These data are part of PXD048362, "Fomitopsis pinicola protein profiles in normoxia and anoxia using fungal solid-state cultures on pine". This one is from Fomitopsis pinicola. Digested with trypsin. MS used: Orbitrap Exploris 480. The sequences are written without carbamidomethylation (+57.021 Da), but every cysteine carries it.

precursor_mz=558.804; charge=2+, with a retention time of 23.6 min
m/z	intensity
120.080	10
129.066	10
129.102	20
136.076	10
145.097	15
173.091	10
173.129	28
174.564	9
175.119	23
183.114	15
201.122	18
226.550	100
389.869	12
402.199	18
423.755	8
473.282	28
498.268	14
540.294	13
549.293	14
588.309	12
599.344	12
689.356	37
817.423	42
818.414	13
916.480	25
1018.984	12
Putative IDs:
#1 VTVQTDGQIR (0.99)
Modifications: none | Matched intensity: 43% | Bonds covered: 6 of 9 | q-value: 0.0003 | Order not shown by the fragments: V1-T2, G7-I9
Marked peaks:
120.080	10	?
129.066	10	?
129.102	20	?
136.076	10	?
145.097	15	?
173.091	10	?
173.129	28	a2
174.564	9	?
175.119	23	y1
183.114	15	b2-H2O
201.122	18	b2
226.550	100	?
389.869	12	?
402.199	18	?
423.755	8	?
473.282	28	y4
498.268	14	?
540.294	13	?
549.293	14	?
588.309	12	y5
599.344	12	?
689.356	37	y6
817.423	42	y7
818.414	13	?
916.480	25	y8
1018.984	12	?